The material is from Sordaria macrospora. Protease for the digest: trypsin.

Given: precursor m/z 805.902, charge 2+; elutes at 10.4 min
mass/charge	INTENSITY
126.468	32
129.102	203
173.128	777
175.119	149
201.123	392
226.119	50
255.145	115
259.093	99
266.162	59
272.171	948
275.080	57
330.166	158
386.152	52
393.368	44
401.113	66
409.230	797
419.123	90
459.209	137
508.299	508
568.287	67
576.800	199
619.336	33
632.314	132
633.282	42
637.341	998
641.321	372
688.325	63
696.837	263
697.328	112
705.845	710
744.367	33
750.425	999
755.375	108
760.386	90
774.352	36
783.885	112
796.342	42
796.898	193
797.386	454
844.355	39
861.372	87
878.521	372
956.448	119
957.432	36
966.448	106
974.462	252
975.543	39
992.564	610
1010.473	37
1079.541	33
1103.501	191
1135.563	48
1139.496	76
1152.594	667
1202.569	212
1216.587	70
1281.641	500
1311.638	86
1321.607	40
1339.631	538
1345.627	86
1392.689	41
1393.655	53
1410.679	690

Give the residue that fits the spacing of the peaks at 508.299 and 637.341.
The gap comes to 129.042. The residue that fits is glutamate (E), residue mass 129.043.

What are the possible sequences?
1. TVEEC[Carbamidomethyl]NKIEVHPR (secure)

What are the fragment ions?
m/z 173.128: a2
m/z 175.119: y1
m/z 201.123: b2
m/z 255.145: y2-NH3
m/z 259.093: internal EE
m/z 272.171: y2
m/z 275.080: internal C[Carbamidomethyl]N
m/z 330.166: b3
m/z 401.113: internal EEC[Carbamidomethyl]-H2O
m/z 409.230: y3
m/z 419.123: internal EEC[Carbamidomethyl]
m/z 459.209: b4
m/z 508.299: y4
m/z 568.287: y9-NH3 2+
m/z 576.800: y9 2+
m/z 619.336: y5-H2O
m/z 632.314: y10-H2O 2+
m/z 637.341: y5
m/z 641.321: y10 2+
m/z 696.837: y11-H2O 2+
m/z 697.328: y11-NH3 2+
m/z 705.845: y11 2+
m/z 750.425: y6
m/z 755.375: y12 2+
m/z 796.898: precursor-H2O 2+
m/z 797.386: precursor-NH3 2+
m/z 844.355: b7-NH3
m/z 861.372: b7
m/z 878.521: y7
m/z 956.448: b8-H2O
m/z 957.432: b8-NH3
m/z 974.462: b8
m/z 975.543: y8-NH3
m/z 992.564: y8
m/z 1103.501: b9
m/z 1135.563: y9-NH3
m/z 1152.594: y9
m/z 1202.569: b10
m/z 1281.641: y10
m/z 1311.638: a11
m/z 1339.631: b11
m/z 1393.655: y11-NH3
m/z 1410.679: y11

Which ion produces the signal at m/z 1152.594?
m/z 1152.594 is due to y9, that is, the last 9 residues (CNKIEVHPR), charge 1+.